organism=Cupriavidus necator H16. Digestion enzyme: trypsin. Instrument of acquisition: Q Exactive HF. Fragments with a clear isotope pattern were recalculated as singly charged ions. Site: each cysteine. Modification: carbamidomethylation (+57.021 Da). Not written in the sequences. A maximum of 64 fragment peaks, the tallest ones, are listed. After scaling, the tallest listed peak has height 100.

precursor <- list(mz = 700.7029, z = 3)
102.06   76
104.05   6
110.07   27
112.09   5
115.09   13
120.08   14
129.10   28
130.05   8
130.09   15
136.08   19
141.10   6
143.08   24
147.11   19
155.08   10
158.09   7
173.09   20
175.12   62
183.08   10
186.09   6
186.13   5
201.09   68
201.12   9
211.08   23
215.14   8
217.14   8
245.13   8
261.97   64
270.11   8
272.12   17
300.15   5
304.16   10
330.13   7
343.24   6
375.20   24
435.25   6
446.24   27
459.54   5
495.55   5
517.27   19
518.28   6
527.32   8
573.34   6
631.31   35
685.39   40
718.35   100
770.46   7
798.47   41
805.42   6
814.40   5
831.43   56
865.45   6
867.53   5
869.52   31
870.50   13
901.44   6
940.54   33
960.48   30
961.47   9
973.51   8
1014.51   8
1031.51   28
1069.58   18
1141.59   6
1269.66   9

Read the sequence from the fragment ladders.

The precursor ion (m/z 700.7029, charge 3+) has a neutral mass of 2099.087 Da.

y series, read from the C-terminus, starting from water plus a proton (19.018):
y1 175.12: +156.10 = R
y2 304.16: +129.04 = E
y3 375.20: +71.04 = A
y4 446.24: +71.04 = A
y5 517.27: +71.03 = A
y6 631.31: +114.04 = N
y7 718.35: +87.04 = S
y8 831.43: +113.08 = L/I
y9 960.48: +129.05 = E
y10 1031.51: +71.03 = A
Delta (MH+ - last y): 1068.58 = a gap, not read here

b series, read from the N-terminus, beginning at a proton (1.007):
b2 186.13: +185.12 = a gap (could be G + K, in either order)
b ion 527.32: +341.19 = a gap, not read here
b ion 685.39: +158.07 = a gap (could be A + S, or G + T, in either order)
b ion 798.47: +113.08 = L/I
b ion 869.52: +71.05 = A
b ion 940.54: +71.02 = A
b ion 1069.58: +129.04 = E
b ion 1269.66: +200.08 = a gap (could be A + E, in either order)

The steps fix <gap 185.12><gap 341.19><gap 158.07>LAAEAELSNAAAER, where a mass stands for residues that they leave open. Mass does not tell L from I, so L stands for either.

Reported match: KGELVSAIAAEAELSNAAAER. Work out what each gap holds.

185.12: KG, 185.116 by calculation
341.19: ELV, 341.195 by calculation
158.07: SA, 158.069 by calculation
Calculated mass 2099.086 Da; observed 2099.087 Da.

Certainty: secure, 99%
Labelled peaks: imm. E at 102.06, imm. R-NH3 at 112.09, internal-AA-CO at 115.09, internal-AA at 143.08, y1-NH3 at 158.09, internal-AE-CO at 173.09, y1 at 175.12, internal-AE-H2O at 183.08, internal-NA at 186.09, b2 at 186.13, internal-AE at 201.09, internal-LS at 201.12, internal-AAE at 272.12, y2 at 304.16, internal-EAE at 330.13, y3 at 375.20, b9^2 at 435.25, y4 at 446.24, y5 at 517.27, b5 at 527.32, y6 at 631.31, b7 at 685.39, y7 at 718.35, b8 at 798.47, y8-NH3 at 814.40, y8 at 831.43, b9 at 869.52, b10 at 940.54, y9 at 960.48, y10 at 1031.51, b11 at 1069.58, b13 at 1269.66